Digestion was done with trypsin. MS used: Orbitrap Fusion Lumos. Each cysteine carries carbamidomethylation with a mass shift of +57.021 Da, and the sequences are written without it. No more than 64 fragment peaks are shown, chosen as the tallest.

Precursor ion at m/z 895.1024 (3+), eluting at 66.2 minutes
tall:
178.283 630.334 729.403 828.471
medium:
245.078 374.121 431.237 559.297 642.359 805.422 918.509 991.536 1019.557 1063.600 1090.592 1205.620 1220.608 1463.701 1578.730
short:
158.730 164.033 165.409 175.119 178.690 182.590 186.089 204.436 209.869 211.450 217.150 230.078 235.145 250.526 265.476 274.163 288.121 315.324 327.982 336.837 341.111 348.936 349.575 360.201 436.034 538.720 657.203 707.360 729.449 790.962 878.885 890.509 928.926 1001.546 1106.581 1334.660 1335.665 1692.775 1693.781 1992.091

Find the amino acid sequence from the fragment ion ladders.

The neutral mass is 2682.285 Da for the 3+ precursor at m/z 895.1024.

y series | from C-terminus | start H2O + H+ (19.018):
y1 175.119: +156.101 = R
y3 360.201: +185.082 = a mass that would fit A + N, or G + Q
y4 431.237: +71.036 = A
y5 559.297: +128.060 = Q
y6 630.334: +71.037 = A
y7 729.403: +99.069 = V
y8 828.471: +99.068 = V
y9 991.536: +163.065 = Y
y11 1220.608: +229.072 = a mass that would fit D + N
Whole peptide (MH+) minus the last y ion: 1462.68 = a gap of unknown composition

b series, N-terminal residue first, counted from a proton (1.007):
b? 642.359: +641.352 = a gap of unknown composition
b? 805.422: +163.063 = Y
b? 918.509: +113.087 = L/I
b? 1019.557: +101.048 = T
b? 1090.592: +71.035 = A
b? 1205.620: +115.028 = D
b? 1334.660: +129.040 = E
b? 1463.701: +129.041 = E
b? 1578.730: +115.029 = D
b? 1692.775: +114.045 = N

What the steps support is [641.352]YLTADEEDNYVVAQA[185.082]R; they leave the rest open. Each L may be isoleucine.

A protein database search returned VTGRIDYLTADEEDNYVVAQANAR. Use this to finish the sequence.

The gap of 641.352 is VTGRID, calculated 641.350.
The gap of 185.082 is NA, calculated 185.080.
Peptide mass: 2682.289 Da (calculated).

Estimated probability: 99%
Peak identities: 175.119 y1; 186.089 int(AN); 230.078 int(DN); 245.078 int(DE); 288.121 int(TAD); 360.201 y3; 374.121 int(DEE); 431.237 y4; 559.297 y5; 630.334 y6; 642.359 b6; 729.403 y7; 805.422 b7; 828.471 y8; 890.509 a8; 918.509 b8; 991.536 y9; 1001.546 b9-H2O; 1019.557 b9; 1090.592 b10; 1205.620 b11; 1220.608 y11; 1334.660 b12; 1335.665 b12 isotope; 1463.701 b13; 1578.730 b14; 1692.775 b15; 1693.781 b15 isotope